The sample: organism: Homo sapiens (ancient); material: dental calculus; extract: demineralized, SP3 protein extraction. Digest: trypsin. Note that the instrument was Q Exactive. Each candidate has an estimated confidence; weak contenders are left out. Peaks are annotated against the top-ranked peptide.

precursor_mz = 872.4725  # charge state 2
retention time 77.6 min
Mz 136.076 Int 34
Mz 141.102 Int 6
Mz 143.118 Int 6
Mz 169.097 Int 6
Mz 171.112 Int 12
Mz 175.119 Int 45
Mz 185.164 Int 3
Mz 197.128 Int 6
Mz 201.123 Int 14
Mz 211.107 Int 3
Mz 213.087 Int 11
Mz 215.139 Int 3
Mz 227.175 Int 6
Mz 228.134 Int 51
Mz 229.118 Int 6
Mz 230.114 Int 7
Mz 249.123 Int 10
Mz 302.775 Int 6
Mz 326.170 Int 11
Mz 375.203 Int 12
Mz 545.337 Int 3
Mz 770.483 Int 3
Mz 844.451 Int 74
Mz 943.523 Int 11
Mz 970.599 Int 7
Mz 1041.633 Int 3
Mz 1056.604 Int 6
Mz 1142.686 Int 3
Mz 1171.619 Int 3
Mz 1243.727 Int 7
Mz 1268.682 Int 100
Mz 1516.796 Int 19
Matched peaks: 1268.682 (y12), 844.451 (y8), 228.134 (b2), 175.119 (y1), 1516.796 (y14), 201.123 (internal-DL-CO), 375.203 (b3), 213.087 (internal-PD), 943.523 (y9), 326.170 (internal-PDL), 249.123 (internal-FT), 229.118 (internal-DL), 197.128 (internal-VP), 1056.604 (y10), 211.107 (b2-NH3), 545.337 (y5), 1171.619 (y11)
Sequences that fit: {"VQFTPDLVPSDIVGTR": "99%"}
Modified residues: none | Monoisotopic mass: 1742.9203 Da | Backbone bonds with an ion: 9 of 15 | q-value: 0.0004 | Precursor neutral mass: 1742.930 Da | Stretches of unproven order: V1-Q2, P9-D11, I12-T15